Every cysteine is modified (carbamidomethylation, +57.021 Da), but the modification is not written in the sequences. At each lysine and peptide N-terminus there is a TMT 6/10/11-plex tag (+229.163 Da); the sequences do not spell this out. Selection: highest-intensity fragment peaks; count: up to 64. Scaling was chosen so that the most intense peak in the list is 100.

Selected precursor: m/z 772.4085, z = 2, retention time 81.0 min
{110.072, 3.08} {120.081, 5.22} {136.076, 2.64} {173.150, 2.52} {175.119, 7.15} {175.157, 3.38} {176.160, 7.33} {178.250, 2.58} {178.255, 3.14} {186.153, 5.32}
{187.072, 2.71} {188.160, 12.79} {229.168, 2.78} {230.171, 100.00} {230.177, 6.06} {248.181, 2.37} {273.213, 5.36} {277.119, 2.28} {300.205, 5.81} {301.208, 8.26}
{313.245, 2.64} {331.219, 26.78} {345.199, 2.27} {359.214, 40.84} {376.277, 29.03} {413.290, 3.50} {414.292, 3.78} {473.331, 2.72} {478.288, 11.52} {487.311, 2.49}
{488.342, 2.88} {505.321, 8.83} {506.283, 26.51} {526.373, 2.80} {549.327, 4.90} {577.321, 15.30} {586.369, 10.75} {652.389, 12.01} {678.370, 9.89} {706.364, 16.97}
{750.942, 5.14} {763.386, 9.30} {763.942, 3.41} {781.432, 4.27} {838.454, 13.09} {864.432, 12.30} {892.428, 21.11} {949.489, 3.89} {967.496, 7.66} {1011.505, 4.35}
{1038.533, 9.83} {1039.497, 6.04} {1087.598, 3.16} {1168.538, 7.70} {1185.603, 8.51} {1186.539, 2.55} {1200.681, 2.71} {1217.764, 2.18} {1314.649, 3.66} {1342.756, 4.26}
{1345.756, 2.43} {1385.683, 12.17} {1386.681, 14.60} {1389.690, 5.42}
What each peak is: 376.277 (y_1 +K) | 505.321 (y_2 +E) | 652.389 (y_3 +F) | 781.432 (y_4 +E) | 838.454 (y_5 +G) | 967.496 (y_6 +E) | 1038.533 (y_7 +A) | 1185.603 (y_8 +F) | 359.214 (b_1 +E) | 506.283 (b_2 +F) | 577.321 (b_3 +A) | 706.364 (b_4 +E) | 763.386 (b_5 +G) | 892.428 (b_6 +E) | 1039.497 (b_7 +F) | 1168.538 (b_8 +E) | 487.311 (y_2-H2O) | 949.489 (y_6-H2O) | 331.219 (a_1) | 478.288 (a_2) | 549.327 (a_3) | 678.370 (a_4) | 864.432 (a_6) | 1011.505 (a_7) | 187.072 (internal-EG) | 277.119 (internal-EF) | 120.081 (immonium F) | 230.171 (intact tag)
Interpretation: EFAEGEFEK
Probability: 0.99
Modifications: only the fixed ones
Chemical formula: C65[13C]8H108N12[15N]2O22
Precursor error: +3.4 ppm
Matched intensity: 71%
Residues the ladder does not order: none

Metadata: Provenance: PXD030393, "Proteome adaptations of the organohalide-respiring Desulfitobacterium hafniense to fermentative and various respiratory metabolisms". The sample analysed here came from Desulfitobacterium hafniense DCB-2. Experimental condition: strain: DCB-2; material: cells; extract: OFF-Gel peptide fraction; fraction: 01. Digestion: trypsin. Fragmentation was carried out by HCD, with Orbitrap Fusion Lumos as the instrument.